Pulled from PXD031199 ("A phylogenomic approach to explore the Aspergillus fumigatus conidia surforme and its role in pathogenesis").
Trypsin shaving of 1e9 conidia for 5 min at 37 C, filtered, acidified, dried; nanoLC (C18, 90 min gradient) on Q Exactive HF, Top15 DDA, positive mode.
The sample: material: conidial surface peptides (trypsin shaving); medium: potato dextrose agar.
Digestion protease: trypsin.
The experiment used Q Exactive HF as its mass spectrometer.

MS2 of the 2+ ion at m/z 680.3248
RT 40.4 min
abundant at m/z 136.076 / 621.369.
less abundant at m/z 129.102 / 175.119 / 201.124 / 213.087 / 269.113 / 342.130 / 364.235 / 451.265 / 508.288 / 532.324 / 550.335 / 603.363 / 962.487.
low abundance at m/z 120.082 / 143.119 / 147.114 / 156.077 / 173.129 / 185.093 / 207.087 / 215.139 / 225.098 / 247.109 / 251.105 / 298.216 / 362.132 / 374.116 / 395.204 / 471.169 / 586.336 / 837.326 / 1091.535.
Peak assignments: 136.076 [immonium Y]; 621.369 [b6]; 364.235 [b3]; 213.087 [int. PD]; 269.113 [y2]; 550.335 [b5]; 451.265 [b4]; 532.324 [b5-H2O]; 342.130 [int. PDE]; 603.363 [b6-H2O]; 962.487 [b9]; 225.098 [int. HS]; 1091.535 [b10]; 395.204 [int. HSVA]; 185.093 [int. PD-CO]; 207.087 [int. HS-H2O]; 374.116 [int. DEE]; 471.169 [int. PDEE]; 251.105 [y2-H2O]
Interpretation: LLHSVAPDEEYS 99%
Mods: none
Calculated mass: 1358.6354 Da
Precursor error: -0.3 ppm
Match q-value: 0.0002
Precursor neutral mass: 1358.635 Da